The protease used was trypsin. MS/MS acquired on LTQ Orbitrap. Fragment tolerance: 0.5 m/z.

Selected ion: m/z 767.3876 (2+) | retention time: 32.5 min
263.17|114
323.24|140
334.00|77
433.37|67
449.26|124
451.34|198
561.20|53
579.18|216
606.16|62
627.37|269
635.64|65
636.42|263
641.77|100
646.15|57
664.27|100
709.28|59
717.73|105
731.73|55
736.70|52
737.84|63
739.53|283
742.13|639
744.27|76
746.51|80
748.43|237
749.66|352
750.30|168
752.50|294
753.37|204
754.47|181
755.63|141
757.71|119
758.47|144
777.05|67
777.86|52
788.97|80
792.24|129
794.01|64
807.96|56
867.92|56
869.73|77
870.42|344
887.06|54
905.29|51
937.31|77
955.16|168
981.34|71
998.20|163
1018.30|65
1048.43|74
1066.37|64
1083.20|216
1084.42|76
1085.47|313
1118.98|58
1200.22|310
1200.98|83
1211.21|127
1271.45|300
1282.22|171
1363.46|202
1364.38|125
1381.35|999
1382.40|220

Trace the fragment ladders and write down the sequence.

The 2+ precursor at m/z 767.3876 corresponds to a neutral mass of 1532.761 Da.

y-ion series, C-terminus onward, starting at 19.018 (water plus a proton):
y? 579.18: +560.16 = unidentified residues
y? 742.13: +162.95 = Y
y? 870.42: +128.29 = K/Q
y? 998.20: +127.78 = K/Q
y? 1085.47: +87.27 = S
y? 1200.22: +114.75 = D
y? 1271.45: +71.23 = A
From the final y ion to the full peptide (MH+): 262.32 = a gap (could be D + F, or D + M(+15.99), or M + M, or V + Y, in either order)

The b ions, taken from the N-terminus, build up from a proton (1.007):
b? 334.00: +332.99 = a gap (could be F + W, or M(+15.99) + W, in either order)
b? 664.27: +330.27 = unidentified residues
b? 792.24: +127.97 = K/Q
b? 955.16: +162.92 = Y
b? 1083.20: +128.04 = K/Q
b? 1211.21: +128.01 = K/Q
b? 1282.22: +71.01 = A
b? 1381.35: +99.13 = V
(MH+ - H2O) less the final b ion: 134.41 = unidentified residues

Putting the steps together: (262.32 Da)ADS(K/Q)(K/Q)Y(K/Q)(K/Q)AV(134.41 Da). This is not a full sequence.

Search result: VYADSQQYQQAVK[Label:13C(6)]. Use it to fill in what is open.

The gap of 262.32 is VY, calculated 262.132.
The gap of 134.41 is K[Label:13C(6)], calculated 134.115.
Whole peptide: calculated 1532.757 Da, measured 1532.761.

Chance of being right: 99%
Interpreted peaks:
1381.35	b(12)
742.13	y(6)
870.42	y(7)
1085.47	y(9)
1200.22	y(10)
1271.45	y(11)
636.42	y(11) 2+
1382.40	b(12) isotope
579.18	y(5)
1083.20	b(9)
1363.46	b(12)-H2O
1282.22	b(11)
955.16	b(8)
998.20	y(8)
758.47	precursor-H2O 2+
792.24	b(7)
1211.21	b(10)
717.73	y(12) 2+
664.27	b(6)
334.00	b(3)
937.31	b(8)-H2O
981.34	y(8)-NH3
1066.37	b(9)-NH3
646.15	b(6)-H2O
561.20	y(5)-H2O